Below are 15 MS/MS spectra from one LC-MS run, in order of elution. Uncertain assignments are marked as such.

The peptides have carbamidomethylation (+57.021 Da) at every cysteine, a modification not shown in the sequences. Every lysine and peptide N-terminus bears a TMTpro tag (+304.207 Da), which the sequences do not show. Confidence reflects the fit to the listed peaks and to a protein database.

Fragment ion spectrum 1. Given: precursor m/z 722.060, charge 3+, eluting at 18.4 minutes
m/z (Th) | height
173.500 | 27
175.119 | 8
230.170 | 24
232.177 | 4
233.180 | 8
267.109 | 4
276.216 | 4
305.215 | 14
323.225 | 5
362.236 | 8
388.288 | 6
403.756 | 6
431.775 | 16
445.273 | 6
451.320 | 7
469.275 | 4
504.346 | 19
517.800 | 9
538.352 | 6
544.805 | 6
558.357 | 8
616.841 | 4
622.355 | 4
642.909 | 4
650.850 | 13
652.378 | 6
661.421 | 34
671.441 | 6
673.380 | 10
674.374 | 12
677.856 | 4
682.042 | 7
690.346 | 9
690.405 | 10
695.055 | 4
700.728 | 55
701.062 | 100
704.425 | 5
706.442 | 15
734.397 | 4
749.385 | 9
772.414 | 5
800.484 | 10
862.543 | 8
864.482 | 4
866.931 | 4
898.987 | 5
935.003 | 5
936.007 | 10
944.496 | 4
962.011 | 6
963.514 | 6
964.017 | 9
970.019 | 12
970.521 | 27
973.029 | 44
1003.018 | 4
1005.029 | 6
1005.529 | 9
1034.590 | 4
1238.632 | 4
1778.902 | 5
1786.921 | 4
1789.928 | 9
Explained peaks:
  451.320 y1 +K
  538.352 y2 +S
  706.442 y4 +PA
  862.543 y5 +R
  431.775 y5^2
  1034.590 y7 +GD
  517.800 y7^2
  650.850 y9^2 +HE
  362.236 b1 +G
  622.355 b3 +M(+15.99)I
  864.482 b5 +IE
  445.273 b2-CH4SO
  558.357 b3-CH4SO
  671.441 b4-CH4SO
  800.484 b5-CH4SO
  1238.632 b9-CH4SO
  700.728 precursor-CH4SO^3
  305.215 whole tag
  701.062 precursor-CH4SO^3+i
Proposed sequence: GM(+15.99)IIEHEGDRPASK [fairly confident, 90%]

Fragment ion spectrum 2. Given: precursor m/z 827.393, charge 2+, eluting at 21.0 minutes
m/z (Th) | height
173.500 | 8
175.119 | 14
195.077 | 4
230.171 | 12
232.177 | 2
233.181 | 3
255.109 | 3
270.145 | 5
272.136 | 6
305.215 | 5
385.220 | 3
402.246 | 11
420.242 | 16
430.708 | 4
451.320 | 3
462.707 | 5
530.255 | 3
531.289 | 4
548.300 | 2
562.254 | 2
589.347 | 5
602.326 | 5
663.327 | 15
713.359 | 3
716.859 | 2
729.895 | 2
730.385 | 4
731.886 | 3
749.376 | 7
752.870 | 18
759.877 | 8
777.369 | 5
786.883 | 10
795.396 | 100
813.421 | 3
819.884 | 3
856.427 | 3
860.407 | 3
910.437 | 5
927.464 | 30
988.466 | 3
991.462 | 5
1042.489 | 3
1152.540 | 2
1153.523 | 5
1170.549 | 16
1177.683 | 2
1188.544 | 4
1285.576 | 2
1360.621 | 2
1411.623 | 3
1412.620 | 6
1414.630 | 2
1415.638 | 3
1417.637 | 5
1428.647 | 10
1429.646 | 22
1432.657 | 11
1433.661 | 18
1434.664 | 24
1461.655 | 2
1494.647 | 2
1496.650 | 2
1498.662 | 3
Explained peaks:
  175.119 y1 +R
  402.246 y3 +LN
  531.289 y4 +E
  602.326 y5 +A
  730.385 y6 +Q
  991.462 y8 +NM(+15.99)
  420.242 b1 +D
  548.300 b2 +Q
  663.327 b3 +D
  777.369 b4 +N
  272.136 y2-NH3
  385.220 y3-NH3
  713.359 y6-NH3
  813.421 y7-CH4SO
  927.464 y8-CH4SO
  1042.489 y9-CH4SO
  1170.549 y10-CH4SO
  860.407 b5-CH4SO
  988.466 b6-CH4SO
  1188.544 b8-CH4SO
  1461.655 b10-H2O
  749.376 a4
  795.396 precursor-CH4SO^2
  305.215 whole tag
Proposed sequence: DQDNM(+15.99)QAELNR [confident, 99%]

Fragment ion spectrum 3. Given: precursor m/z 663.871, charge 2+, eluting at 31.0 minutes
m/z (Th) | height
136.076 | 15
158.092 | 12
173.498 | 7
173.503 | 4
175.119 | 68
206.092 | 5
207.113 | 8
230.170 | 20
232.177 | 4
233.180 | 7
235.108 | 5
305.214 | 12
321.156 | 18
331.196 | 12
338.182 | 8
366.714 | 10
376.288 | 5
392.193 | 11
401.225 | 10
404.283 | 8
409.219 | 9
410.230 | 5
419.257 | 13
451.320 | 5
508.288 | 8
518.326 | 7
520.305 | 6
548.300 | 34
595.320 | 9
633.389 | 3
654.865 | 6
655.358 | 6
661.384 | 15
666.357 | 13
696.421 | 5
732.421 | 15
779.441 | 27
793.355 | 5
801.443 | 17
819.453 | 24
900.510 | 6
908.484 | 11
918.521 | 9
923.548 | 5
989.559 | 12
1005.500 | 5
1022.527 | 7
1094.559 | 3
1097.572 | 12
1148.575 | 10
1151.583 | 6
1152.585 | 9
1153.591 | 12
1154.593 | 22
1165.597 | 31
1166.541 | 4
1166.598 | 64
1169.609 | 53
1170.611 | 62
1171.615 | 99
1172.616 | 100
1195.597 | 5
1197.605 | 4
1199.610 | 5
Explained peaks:
  175.119 y1 +R
  338.182 y2 +Y
  409.219 y3 +A
  508.288 y4 +V
  595.320 y5 +S
  666.357 y6 +A
  779.441 y7 +I
  908.484 y8 +E
  419.257 b1 +N
  548.300 b2 +E
  661.384 b3 +I
  732.421 b4 +A
  819.453 b5 +S
  918.521 b6 +V
  989.559 b7 +A
  158.092 y1-NH3
  321.156 y2-NH3
  392.193 y3-NH3
  801.443 b5-H2O
  900.510 b6-H2O
  520.305 a2
  633.389 a3
  654.865 precursor-H2O^2
  655.358 precursor-NH3^2
  136.076 immonium Y
  305.214 whole tag
Proposed sequence: NEIASVAYR [confident, 99%]

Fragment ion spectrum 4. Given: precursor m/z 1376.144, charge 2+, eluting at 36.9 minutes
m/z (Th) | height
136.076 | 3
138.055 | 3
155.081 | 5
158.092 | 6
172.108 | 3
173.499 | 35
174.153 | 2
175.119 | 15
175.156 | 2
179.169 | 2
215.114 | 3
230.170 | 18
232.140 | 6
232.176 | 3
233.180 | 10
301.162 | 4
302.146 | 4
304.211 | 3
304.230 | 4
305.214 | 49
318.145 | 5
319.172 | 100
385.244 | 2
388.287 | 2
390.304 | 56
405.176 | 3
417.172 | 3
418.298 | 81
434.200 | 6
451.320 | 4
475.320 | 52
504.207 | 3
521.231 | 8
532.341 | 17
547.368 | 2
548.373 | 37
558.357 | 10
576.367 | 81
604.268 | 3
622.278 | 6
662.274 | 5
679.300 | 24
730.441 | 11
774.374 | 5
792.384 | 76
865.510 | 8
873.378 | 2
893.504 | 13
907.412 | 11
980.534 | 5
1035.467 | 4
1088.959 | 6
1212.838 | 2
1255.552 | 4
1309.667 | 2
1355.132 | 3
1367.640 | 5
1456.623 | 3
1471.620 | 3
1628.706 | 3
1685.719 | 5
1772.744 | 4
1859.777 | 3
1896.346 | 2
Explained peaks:
  175.119 y1 +R
  232.140 y2 +G
  319.172 y3 +S
  434.200 y4 +D
  521.231 y5 +S
  622.278 y6 +T
  679.300 y7 +G
  792.384 y8 +L
  907.412 y9 +D
  1035.467 y10 +Q
  1255.552 y12 +GY
  1456.623 y15 +GGS
  418.298 b1 +I
  475.320 b2 +G
  576.367 b3 +T
  730.441 b5 +PG
  893.504 b6 +Y
  980.534 b7 +S
  158.092 y1-NH3
  215.114 y2-NH3
  301.162 y3-H2O
  302.146 y3-NH3
  417.172 y4-NH3
  504.207 y5-NH3
  604.268 y6-H2O
  662.274 y7-NH3
  774.374 y8-H2O
  558.357 b3-H2O
  390.304 a1
  548.373 a3
  865.510 a6
  1367.640 precursor-NH3^2
  155.081 int PG
  318.145 int PGY
  405.176 int PGYS
  136.076 immonium Y
  305.214 whole tag
Proposed sequence: IGTPGYSSGGGGGGSGYQDLGTSDSGR [confident, 99%]

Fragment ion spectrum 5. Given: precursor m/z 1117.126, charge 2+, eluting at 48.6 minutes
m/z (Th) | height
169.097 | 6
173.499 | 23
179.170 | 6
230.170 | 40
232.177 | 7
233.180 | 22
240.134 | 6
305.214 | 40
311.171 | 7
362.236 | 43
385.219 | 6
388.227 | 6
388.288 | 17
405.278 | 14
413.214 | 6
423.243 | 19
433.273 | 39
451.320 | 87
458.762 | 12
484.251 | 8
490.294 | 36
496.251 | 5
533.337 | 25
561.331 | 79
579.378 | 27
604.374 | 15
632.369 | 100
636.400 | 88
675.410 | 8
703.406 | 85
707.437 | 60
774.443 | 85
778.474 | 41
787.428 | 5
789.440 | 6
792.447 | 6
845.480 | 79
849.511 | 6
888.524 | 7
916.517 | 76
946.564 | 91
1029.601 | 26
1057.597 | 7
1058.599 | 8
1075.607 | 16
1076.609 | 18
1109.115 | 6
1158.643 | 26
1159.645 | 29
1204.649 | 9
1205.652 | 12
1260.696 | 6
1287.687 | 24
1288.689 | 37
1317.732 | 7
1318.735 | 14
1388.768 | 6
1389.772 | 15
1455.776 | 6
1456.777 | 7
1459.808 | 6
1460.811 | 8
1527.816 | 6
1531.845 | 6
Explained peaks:
  451.320 y1 +K
  579.378 y2 +Q
  636.400 y3 +G
  707.437 y4 +A
  778.474 y5 +A
  849.511 y6 +A
  946.564 y7 +P
  1075.607 y8 +E
  1204.649 y9 +E
  1317.732 y10 +L
  1388.768 y11 +A
  1459.808 y12 +A
  362.236 b1 +G
  433.273 b2 +A
  490.294 b3 +G
  561.331 b4 +A
  632.369 b5 +A
  703.406 b6 +A
  774.443 b7 +A
  845.480 b8 +A
  916.517 b9 +A
  1029.601 b10 +L
  1158.643 b11 +E
  1287.687 b12 +E
  1455.776 b14 +PA
  1057.597 y8-H2O
  792.447 y14-H2O^2
  405.278 a2
  533.337 a4
  604.374 a5
  675.410 a6
  888.524 a9
  169.097 int PA
  240.134 int PAA
  311.171 int PAAA
  496.251 int PAAAGQ
  305.214 whole tag
  1058.599 y8-H2O+i
  1076.609 y8+i
  1159.645 b11+i
  1205.652 y9+i
  1288.689 b12+i
  1456.777 b14+i
  1460.811 y12+i
Proposed sequence: GAGAAAAAALEEPAAAGQK [confident, 99%]

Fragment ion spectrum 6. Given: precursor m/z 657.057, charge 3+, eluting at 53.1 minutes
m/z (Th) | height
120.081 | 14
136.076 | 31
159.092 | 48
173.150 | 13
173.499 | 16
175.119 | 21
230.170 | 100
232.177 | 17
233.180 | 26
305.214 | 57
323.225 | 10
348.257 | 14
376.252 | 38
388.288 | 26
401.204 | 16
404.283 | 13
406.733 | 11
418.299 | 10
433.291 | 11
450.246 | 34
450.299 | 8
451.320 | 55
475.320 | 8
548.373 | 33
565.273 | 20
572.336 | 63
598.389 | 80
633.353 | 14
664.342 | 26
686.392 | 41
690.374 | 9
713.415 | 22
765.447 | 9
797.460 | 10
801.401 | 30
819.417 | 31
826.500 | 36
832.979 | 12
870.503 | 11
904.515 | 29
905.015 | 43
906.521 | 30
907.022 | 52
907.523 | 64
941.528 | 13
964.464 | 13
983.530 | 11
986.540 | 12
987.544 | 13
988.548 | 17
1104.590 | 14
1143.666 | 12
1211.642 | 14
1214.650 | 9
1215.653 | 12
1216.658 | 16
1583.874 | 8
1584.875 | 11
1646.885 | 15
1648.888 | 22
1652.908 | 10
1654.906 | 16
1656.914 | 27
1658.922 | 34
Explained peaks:
  451.320 y1 +K
  598.389 y2 +F
  713.415 y3 +D
  826.500 y4 +L
  941.528 y5 +D
  1104.590 y6 +Y
  797.460 y8^2 +GK
  376.252 b1 +A
  433.291 b3^2 +GK
  1143.666 b5 +YD
  572.336 b5^2
  686.392 b7^2 +LD
  348.257 a1
  120.081 immonium F
  136.076 immonium Y
  305.214 whole tag
Proposed sequence: AGKYDLDFK [confident, 99%]
Further peaks fit a co-eluting peptide: VNDGEWYHVDFQR (3+, m/z 656.99): y1 175.119, y3 450.246, y4 565.273, b3 633.353, y5 664.342, b4 690.374, y6 801.401, b5 819.417, y7 964.464

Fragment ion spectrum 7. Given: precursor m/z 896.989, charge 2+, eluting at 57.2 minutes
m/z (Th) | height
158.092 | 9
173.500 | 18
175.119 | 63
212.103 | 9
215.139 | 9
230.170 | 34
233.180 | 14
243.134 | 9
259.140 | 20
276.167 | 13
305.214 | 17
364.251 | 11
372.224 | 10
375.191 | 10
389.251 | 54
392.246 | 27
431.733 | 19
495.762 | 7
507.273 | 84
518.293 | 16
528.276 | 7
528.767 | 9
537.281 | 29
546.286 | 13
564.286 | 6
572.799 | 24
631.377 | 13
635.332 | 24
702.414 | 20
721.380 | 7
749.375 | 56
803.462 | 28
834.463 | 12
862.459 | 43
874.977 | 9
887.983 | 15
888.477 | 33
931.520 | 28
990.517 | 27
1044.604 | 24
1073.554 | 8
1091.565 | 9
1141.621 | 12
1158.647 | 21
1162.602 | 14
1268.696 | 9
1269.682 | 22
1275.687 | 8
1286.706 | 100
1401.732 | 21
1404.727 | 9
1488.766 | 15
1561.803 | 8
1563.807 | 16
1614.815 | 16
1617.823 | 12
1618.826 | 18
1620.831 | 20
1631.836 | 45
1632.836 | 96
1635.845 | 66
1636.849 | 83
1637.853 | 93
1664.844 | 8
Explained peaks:
  175.119 y1 +R
  276.167 y2 +T
  389.251 y3 +L
  518.293 y4 +E
  631.377 y5 +L
  702.414 y6 +A
  803.462 y7 +T
  931.520 y8 +Q
  1044.604 y9 +L
  1158.647 y10 +N
  1286.706 y11 +Q
  1401.732 y12 +D
  392.246 b1 +S
  507.273 b2 +D
  635.332 b3 +Q
  749.375 b4 +N
  862.459 b5 +L
  990.517 b6 +Q
  1091.565 b7 +T
  1162.602 b8 +A
  1275.687 b9 +L
  1404.727 b10 +E
  158.092 y1-NH3
  259.140 y2-NH3
  372.224 y3-NH3
  1141.621 y10-NH3
  1268.696 y11-H2O
  1269.682 y11-NH3
  1073.554 b7-H2O
  364.251 a1
  721.380 a4
  834.463 a5
  887.983 precursor-H2O^2
  888.477 precursor-NH3^2
  215.139 int LT
  243.134 int LE
  305.214 whole tag
Proposed sequence: SDQNLQTALELTR [confident, 99%]

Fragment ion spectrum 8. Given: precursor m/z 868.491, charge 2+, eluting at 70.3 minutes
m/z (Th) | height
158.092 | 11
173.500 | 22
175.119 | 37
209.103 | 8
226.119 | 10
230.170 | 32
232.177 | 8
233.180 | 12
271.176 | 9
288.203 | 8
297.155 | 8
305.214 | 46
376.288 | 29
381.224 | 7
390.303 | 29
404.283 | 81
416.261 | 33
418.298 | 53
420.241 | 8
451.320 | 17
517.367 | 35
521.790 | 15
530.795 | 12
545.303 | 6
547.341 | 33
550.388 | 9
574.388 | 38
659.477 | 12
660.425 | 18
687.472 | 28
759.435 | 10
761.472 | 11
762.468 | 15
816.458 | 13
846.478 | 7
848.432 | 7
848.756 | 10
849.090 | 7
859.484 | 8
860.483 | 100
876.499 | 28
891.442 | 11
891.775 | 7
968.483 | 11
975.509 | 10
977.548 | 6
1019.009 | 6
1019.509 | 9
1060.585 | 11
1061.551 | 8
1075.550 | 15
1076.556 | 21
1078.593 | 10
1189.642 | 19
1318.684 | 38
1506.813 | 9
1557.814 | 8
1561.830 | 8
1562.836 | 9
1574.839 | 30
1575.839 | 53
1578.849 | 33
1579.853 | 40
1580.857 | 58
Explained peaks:
  175.119 y1 +R
  288.203 y2 +I
  416.261 y3 +Q
  545.303 y4 +E
  759.435 y6 +TL
  860.483 y7 +T
  975.509 y8 +D
  1076.556 y9 +T
  1189.642 y10 +L
  1318.684 y11 +E
  418.298 b1 +I
  547.341 b2 +E
  660.425 b3 +L
  761.472 b4 +T
  876.499 b5 +D
  977.548 b6 +T
  1078.593 b7 +T
  158.092 y1-NH3
  271.176 y2-NH3
  1060.585 b7-H2O
  390.303 a1
  859.484 precursor-H2O^2
  305.214 whole tag
Proposed sequence: IELTDTTLEQIR [confident, 99%]

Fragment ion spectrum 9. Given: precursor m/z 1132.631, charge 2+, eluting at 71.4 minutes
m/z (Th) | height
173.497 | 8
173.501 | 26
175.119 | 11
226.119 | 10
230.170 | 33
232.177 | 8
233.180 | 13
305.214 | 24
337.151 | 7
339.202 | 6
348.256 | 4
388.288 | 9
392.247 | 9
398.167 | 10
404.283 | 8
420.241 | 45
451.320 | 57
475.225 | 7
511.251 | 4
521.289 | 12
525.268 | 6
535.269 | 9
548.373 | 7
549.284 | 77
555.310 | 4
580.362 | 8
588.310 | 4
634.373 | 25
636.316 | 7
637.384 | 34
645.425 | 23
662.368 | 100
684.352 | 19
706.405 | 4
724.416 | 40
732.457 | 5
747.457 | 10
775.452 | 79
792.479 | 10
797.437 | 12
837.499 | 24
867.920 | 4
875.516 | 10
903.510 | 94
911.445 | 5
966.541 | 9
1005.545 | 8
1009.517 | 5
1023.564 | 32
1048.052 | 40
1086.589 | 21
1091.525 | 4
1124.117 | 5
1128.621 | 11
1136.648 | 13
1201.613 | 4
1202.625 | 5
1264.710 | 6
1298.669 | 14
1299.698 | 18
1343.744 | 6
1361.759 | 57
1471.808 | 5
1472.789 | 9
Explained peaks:
  451.320 y1 +K
  580.362 y2 +E
  637.384 y3 +G
  724.416 y4 +S
  837.499 y5 +L
  966.541 y6 +E
  1023.564 y7 +G
  1136.648 y8 +L
  1264.710 y9 +Q
  1361.759 y10 +P
  420.241 b1 +D
  549.284 b2 +E
  662.368 b3 +L
  775.452 b4 +I
  903.510 b5 +Q
  1128.621 b7 +PQ
  706.405 y4-H2O
  1005.545 y7-H2O
  1343.744 y10-H2O
  1471.808 y11-H2O
  1472.789 y11-NH3
  392.247 a1
  521.289 a2
  634.373 a3
  747.457 a4
  875.516 a5
  1124.117 precursor-NH3^2
  226.119 int QP
  339.202 int IQP
  525.268 int PQLGE
  305.214 whole tag
Proposed sequence: DELIQPQLGELSGEK [confident, 99%]

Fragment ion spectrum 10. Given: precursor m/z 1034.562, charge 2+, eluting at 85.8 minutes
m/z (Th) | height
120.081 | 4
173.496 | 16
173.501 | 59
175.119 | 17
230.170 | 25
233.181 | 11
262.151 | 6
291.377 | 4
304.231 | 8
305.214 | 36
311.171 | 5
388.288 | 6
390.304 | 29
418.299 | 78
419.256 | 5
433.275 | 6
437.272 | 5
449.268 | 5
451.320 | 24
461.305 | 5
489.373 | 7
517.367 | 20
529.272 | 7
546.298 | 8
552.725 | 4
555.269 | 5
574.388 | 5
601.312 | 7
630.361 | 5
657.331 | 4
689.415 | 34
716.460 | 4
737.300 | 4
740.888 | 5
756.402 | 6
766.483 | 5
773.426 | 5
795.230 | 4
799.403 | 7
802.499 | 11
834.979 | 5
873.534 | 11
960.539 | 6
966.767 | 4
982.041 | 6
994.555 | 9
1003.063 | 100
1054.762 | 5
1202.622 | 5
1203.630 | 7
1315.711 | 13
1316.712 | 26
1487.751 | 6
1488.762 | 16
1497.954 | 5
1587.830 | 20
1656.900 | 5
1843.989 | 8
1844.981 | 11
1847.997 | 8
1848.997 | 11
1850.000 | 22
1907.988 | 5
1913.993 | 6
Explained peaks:
  175.119 y1 +R
  262.151 y2 +S
  546.298 y5 +NGL
  773.426 y7 +VQ
  418.299 b1 +I
  517.367 b2 +V
  574.388 b3 +G
  689.415 b4 +D
  802.499 b5 +L
  873.534 b6 +A
  529.272 y5-NH3
  657.331 y6-NH3
  756.402 y7-NH3
  1202.622 y11-CH4SO
  1315.711 y12-CH4SO
  1487.751 y14-CH4SO
  390.304 a1
  489.373 a2
  120.081 immonium F
  305.214 whole tag
  1203.630 y11-CH4SO+i
Proposed sequence: IVGDLAQFM(+15.99)VQNGLSR [confident, 99%]

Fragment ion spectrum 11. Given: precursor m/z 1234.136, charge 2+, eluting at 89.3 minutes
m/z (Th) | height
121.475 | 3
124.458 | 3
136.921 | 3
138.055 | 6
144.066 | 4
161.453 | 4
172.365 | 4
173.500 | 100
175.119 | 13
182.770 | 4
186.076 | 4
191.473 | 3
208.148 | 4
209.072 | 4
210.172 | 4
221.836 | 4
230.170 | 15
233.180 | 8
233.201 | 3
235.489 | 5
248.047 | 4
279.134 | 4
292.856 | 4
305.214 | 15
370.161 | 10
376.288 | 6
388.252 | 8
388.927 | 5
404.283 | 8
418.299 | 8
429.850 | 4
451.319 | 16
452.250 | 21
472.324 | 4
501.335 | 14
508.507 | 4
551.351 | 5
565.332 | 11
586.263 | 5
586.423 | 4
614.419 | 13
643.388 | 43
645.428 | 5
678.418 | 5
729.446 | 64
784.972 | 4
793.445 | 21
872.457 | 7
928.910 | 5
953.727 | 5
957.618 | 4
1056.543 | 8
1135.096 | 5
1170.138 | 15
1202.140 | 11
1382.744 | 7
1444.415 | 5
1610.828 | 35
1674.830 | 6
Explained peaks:
  175.119 y1 +R
  472.324 y4 +AIL
  643.388 y6 +GN
  872.457 y8 +ND
  1674.830 y16
  452.250 b1 +M(+15.99)
  565.332 b2 +L
  678.418 b3 +L
  793.445 b4 +D
  1610.828 y16-CH4SO
  501.335 b2-CH4SO
  614.419 b3-CH4SO
  729.446 b4-CH4SO
  1202.140 precursor-CH4SO^2
  305.214 whole tag
Proposed sequence: M(+15.99)LLDPM(+15.99)GGIVMTNDGNAILR [tentative, 50%]; M(+15.99)LLDPMGGIVM(+15.99)TNDGNAILR [tentative, 40%]
The fragments leave the site open.

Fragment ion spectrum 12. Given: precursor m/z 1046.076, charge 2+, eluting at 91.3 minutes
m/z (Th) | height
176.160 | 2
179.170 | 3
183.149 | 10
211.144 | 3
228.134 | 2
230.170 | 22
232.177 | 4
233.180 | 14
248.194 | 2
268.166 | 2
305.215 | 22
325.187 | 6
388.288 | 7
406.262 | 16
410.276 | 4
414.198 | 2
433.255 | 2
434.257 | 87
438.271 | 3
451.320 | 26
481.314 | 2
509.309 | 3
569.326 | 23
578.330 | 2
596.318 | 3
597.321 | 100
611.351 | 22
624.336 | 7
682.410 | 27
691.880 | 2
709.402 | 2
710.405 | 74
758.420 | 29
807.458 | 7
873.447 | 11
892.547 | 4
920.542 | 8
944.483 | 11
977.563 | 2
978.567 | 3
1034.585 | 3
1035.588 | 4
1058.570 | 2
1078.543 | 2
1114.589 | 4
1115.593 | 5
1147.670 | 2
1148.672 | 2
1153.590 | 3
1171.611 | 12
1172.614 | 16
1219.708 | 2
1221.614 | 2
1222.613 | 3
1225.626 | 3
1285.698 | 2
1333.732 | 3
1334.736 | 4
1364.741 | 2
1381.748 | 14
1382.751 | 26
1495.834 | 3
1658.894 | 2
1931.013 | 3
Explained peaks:
  451.320 y1 +K
  611.351 y2 +C
  758.420 y3 +F
  873.447 y4 +D
  944.483 y5 +A
  1114.589 y7 +GL
  1171.611 y8 +G
  1381.748 y10 +PI
  434.257 b1 +E
  597.321 b2 +Y
  710.405 b3 +L
  807.458 b4 +P
  920.542 b5 +I
  977.563 b6 +G
  1034.585 b7 +G
  1147.670 b8 +L
  1333.732 b10 +AD
  1153.590 y8-H2O
  406.262 a1
  569.326 a2
  682.410 a3
  892.547 a5
  183.149 int LP-CO
  211.144 int LP
  228.134 int IGG
  268.166 int PIG
  325.187 int PIGG
  438.271 int PIGGL
  509.309 int PIGGLA
  305.215 whole tag
  978.567 b6+i
  1035.588 b7+i
  1115.593 y7+i
  1148.672 b8+i
  1172.614 y8+i
  1334.736 b10+i
Proposed sequence: EYLPIGGLADFCK [confident, 99%]

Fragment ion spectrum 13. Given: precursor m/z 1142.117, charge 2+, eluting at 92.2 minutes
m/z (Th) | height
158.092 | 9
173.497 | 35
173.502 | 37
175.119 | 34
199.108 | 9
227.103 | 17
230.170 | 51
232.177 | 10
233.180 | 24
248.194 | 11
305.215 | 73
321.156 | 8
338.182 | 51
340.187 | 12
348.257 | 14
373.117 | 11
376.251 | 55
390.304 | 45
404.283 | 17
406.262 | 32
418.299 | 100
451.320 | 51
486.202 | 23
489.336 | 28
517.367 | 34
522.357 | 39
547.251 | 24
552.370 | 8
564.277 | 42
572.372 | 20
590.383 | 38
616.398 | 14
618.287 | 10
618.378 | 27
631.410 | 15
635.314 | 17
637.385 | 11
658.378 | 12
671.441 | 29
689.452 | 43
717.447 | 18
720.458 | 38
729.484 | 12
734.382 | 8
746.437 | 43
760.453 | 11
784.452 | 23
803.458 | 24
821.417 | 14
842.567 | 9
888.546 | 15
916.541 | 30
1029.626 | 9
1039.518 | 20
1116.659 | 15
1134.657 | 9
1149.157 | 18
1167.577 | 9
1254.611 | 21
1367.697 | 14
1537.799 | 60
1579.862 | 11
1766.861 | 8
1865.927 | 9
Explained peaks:
  175.119 y1 +R
  338.182 y2 +Y
  564.277 y4 +PE
  635.314 y5 +A
  734.382 y6 +V
  821.417 y7 +S
  1039.518 y9 +AF
  1167.577 y10 +Q
  1254.611 y11 +S
  1367.697 y12 +L
  1537.799 y14 +GI
  1766.861 y16 +ND
  1865.927 y17 +V
  418.299 b1 +L
  517.367 b2 +V
  631.410 b3 +N
  746.437 b4 +D
  803.458 b5 +G
  916.541 b6 +I
  1029.626 b7 +L
  1116.659 b8 +S
  158.092 y1-NH3
  321.156 y2-NH3
  547.251 y4-NH3
  618.287 y5-NH3
  390.304 a1
  888.546 a6
  199.108 int PE-CO
  227.103 int PE
  305.215 whole tag
Proposed sequence: LVNDGILSQAFSVAPEYR [confident, 99%]

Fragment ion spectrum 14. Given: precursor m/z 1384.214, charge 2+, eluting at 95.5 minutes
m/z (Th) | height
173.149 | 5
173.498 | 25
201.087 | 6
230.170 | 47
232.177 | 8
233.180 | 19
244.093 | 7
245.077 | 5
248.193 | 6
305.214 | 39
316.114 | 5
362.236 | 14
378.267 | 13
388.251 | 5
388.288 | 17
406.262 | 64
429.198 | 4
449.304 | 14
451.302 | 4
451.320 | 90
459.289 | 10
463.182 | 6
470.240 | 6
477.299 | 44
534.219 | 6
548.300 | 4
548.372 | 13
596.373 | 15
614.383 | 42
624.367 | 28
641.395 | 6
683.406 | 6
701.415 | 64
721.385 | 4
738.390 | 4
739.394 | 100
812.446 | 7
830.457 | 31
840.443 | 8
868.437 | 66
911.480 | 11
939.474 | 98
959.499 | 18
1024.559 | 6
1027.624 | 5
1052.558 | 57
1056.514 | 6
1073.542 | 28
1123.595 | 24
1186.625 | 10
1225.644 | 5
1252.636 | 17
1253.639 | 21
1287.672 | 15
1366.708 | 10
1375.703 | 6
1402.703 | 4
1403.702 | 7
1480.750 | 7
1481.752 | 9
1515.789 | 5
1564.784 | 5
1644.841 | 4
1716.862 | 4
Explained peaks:
  451.320 y1 +K
  614.383 y2 +Y
  701.415 y3 +S
  830.457 y4 +E
  959.499 y5 +E
  1073.542 y6 +N
  1186.625 y7 +L
  1287.672 y8 +T
  1402.703 y9 +D
  1515.789 y10 +L
  1644.841 y11 +E
  406.262 b1 +T
  477.299 b2 +A
  624.367 b3 +F
  739.394 b4 +D
  868.437 b5 +E
  939.474 b6 +A
  1052.558 b7 +I
  1123.595 b8 +A
  1252.636 b9 +E
  1480.750 b11 +LD
  683.406 y3-H2O
  812.446 y4-H2O
  1056.514 y6-NH3
  459.289 b2-H2O
  721.385 b4-H2O
  378.267 a1
  449.304 a2
  596.373 a3
  840.443 a5
  911.480 a6
  1024.559 a7
  1375.703 precursor-NH3^2
  201.087 int EA
  244.093 int NE
  245.077 int DE
  316.114 int DEA
  429.198 int DEAI
  463.182 int AFDE
  305.214 whole tag
  1253.639 b9+i
  1481.752 b11+i
Proposed sequence: TAFDEAIAELDTLNEESYK [confident, 99%]

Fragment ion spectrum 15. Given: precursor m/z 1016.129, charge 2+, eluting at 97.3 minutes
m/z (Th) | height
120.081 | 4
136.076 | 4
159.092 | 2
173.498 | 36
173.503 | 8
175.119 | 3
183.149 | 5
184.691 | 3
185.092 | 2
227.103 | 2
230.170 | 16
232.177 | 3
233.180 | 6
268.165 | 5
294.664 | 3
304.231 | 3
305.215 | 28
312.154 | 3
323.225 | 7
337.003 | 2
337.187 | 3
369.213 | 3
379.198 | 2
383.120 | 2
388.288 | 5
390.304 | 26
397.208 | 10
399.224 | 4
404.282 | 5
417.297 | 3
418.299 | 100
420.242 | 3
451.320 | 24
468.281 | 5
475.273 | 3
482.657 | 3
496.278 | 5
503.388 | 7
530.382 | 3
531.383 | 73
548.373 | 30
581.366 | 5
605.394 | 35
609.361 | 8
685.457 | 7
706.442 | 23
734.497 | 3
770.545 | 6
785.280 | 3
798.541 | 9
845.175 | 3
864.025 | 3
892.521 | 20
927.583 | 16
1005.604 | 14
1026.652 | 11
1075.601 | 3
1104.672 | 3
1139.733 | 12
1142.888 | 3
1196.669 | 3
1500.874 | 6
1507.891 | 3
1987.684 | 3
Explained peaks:
  451.320 y1 +K
  548.373 y2 +P
  605.394 y3 +G
  706.442 y4 +T
  892.521 y5 +W
  1005.604 y6 +L
  1104.672 y7 +V
  1500.874 y11
  418.299 b1 +L
  531.383 b2 +L
  685.457 b4 +PG
  798.541 b5 +I
  927.583 b6 +E
  1026.652 b7 +V
  1139.733 b8 +L
  390.304 a1
  503.388 a2
  770.545 a5
  268.165 int LPG
  397.208 int PGIE
  399.224 int GIEV
  496.278 int PGIEV
  609.361 int PGIEVL
  159.092 immonium W
  305.215 whole tag
Proposed sequence: LLPGIEVLWTGPK [confident, 99%]

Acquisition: Sample: Rattus norvegicus. Sample details: material: whole brain. The digestion used trypsin. Run on Orbitrap Fusion, fragmented with HCD.